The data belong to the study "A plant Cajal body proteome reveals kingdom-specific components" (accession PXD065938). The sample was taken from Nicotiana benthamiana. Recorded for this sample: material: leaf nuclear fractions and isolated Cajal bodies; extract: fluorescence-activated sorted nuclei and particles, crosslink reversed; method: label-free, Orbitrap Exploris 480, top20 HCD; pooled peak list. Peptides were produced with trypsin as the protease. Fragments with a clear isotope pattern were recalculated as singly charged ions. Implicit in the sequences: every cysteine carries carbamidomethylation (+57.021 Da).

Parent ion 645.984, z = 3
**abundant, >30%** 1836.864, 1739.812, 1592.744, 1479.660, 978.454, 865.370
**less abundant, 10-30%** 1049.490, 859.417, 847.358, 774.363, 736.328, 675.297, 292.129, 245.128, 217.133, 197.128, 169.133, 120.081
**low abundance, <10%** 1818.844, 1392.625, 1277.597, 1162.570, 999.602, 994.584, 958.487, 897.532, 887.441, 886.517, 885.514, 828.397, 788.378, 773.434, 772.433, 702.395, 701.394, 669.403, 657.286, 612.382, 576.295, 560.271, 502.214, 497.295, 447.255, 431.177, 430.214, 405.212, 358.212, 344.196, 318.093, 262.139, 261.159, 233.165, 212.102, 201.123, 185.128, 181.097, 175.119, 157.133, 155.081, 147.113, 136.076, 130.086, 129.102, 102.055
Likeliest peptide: VPFISDDLALECEGKDK
Chance of being right: 0.99
PTMs: only the fixed ones; Cleavages seen: 15 of 16; Protein match: Photosystem I reaction center subunit N, chloroplastic (LOC104222818, A0A1U7W5F6); Observed mass: 1934.930 Da
Peak assignments: 102.06 is imm(E), 120.08 is imm(F), 129.10 is y1-H2O+, 130.09 is y1-NH3+, 147.11 is y1+, 157.13 is internal LA-CO, 169.13 is a2+, 185.13 is internal LA, 197.13 is b2+, 201.12 is internal IS, 217.13 is internal PF-CO, 233.17 is internal FI-CO, 245.13 is internal PF, 261.16 is internal FI, 262.14 is y2+, 318.09 is internal SDD, 344.20 is b3+, 358.21 is internal PFI, 431.18 is internal ISDD, 447.26 is y4+, 560.27 is internal PFISD, 576.30 is y5+, 675.30 is internal PFISDD, 736.33 is y6+, 774.36 is b7+, 847.36 is y7-H2O+, 865.37 is y7+, 887.44 is b8+, 958.49 is b9+, 978.45 is y8+, 1049.49 is y9+, 1162.57 is y10+, 1277.60 is y11+, 1392.63 is y12+, 1479.66 is y13+, 1592.74 is y14+, 1739.81 is y15+, 1818.84 is y16-H2O+, 1836.86 is y16+